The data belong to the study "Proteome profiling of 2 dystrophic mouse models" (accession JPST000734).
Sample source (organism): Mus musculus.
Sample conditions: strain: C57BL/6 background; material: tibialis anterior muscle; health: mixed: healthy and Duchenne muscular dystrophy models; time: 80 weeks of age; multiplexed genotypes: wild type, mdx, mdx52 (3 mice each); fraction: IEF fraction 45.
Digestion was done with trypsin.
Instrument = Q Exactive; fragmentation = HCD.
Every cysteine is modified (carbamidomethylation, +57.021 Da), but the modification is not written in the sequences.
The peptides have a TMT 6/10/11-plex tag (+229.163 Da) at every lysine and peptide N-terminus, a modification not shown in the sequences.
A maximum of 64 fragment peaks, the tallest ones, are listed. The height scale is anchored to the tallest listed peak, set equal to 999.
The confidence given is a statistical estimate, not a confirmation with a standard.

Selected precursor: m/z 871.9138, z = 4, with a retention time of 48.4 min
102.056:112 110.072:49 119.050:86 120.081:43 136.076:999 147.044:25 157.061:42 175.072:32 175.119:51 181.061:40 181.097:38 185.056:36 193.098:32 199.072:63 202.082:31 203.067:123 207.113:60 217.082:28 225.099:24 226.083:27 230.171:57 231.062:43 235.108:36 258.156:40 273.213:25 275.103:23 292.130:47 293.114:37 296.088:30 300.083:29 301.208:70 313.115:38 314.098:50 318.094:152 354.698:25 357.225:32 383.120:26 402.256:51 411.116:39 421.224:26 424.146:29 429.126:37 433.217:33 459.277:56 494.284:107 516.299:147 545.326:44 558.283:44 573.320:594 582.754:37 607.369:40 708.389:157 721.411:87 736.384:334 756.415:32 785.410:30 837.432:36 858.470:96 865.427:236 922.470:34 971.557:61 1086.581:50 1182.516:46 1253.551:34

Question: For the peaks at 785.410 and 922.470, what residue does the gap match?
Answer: Here the gap is 137.060, a match for histidine (H) with its residue mass of 137.059.

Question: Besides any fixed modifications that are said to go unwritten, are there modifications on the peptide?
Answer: The answer is yes: oxidation on M28.

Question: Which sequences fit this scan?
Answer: ATGGGYESDDAYQNSELSFLDIHNIHVM[Oxidation]R
Conf.: 99%

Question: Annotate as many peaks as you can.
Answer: 102.056 (imm(E)), 110.072 (imm(H)), 120.081 (imm(F)), 136.076 (imm(Y)), 175.072 (internal SD-CO), 175.119 (y1), 185.056 (internal SD-H2O), 199.072 (internal ES-H2O), 202.082 (internal NS), 203.067 (internal SD), 207.113 (internal AY-CO), 217.082 (internal ES), 230.171 (cleaved tag), 231.062 (internal DD), 235.108 (internal AY), 258.156 (y2-CH4SO), 273.213 (a1), 275.103 (internal YE-H2O), 292.130 (internal YQ), 293.114 (internal YE), 300.083 (internal SDD-H2O), 301.208 (b1), 318.094 (internal SDD), 357.225 (y3-CH4SO), 402.256 (b2), 421.224 (y3), 459.277 (b3), 494.284 (y4-CH4SO), 516.299 (b4), 545.326 (a5), 558.283 (y4), 573.320 (b5), 607.369 (y5-CH4SO), 708.389 (a6), 721.411 (y6-CH4SO), 736.384 (b6), 785.410 (y6), 837.432 (a7), 858.470 (y7-CH4SO), 865.427 (b7), 922.470 (y7), 971.557 (y8-CH4SO), 1086.581 (y9-CH4SO), 1182.516 (b10), 1253.551 (b11)

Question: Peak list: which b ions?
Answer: b1, b2, b3, b4, b5, b6, b7, b10 and b11.

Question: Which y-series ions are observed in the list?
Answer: y1, y3, y4, y6 and y7.

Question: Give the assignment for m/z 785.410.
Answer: The peak at m/z 785.410 is the ion y6, which here means the last 6 residues (NIHVMR), charge 1+.